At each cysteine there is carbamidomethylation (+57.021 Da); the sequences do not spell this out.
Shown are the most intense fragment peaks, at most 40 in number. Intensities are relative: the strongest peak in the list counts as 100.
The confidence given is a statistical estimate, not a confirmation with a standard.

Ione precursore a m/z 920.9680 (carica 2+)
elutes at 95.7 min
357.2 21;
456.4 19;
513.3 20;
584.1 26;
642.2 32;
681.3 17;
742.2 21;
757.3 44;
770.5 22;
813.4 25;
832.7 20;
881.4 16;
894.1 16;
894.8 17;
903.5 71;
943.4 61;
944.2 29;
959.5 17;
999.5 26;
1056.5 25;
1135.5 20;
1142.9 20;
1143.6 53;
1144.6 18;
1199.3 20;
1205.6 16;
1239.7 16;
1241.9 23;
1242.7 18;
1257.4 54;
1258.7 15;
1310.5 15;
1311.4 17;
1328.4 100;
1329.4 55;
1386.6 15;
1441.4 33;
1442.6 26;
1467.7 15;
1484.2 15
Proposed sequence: TGQLIANSIWDSVMGDK(+6) (very high)
PTMs: a heavy SILAC label on K17
Calculated monoisotopic mass: 1839.9132 Da
Error: +4.5 ppm
Backbone bonds with an ion: 9 of 16
Protein: Protein prune homolog 2 (Prune2, Q52KR3)
Protein positions: 1207-1223
Labelled peaks: y4 = 456.4, b5 = 513.3, b6 = 584.1, y6 = 642.2, b7-NH3 = 681.3, y7 = 757.3, b9-NH3 = 881.4, y8 = 943.4, y9 = 1056.5, y10 = 1143.6, y10 M+1 = 1144.6, b11 = 1199.3, y11 = 1257.4, y12-H2O = 1310.5, y12 = 1328.4, y12 M+1 = 1329.4, y13 = 1441.4

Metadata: Organism: Mus musculus. Recorded for this sample: strain: TtT/GF; material: cultured cells; silac mix: vehicle (light) and SB431542 TGFβ receptor I inhibitor (heavy); fraction: fraction 3. Proteins were cut into peptides with trypsin. The measurements were made on LTQ Orbitrap. Fragments were measured at unit resolution, so match them within 0.5 m/z.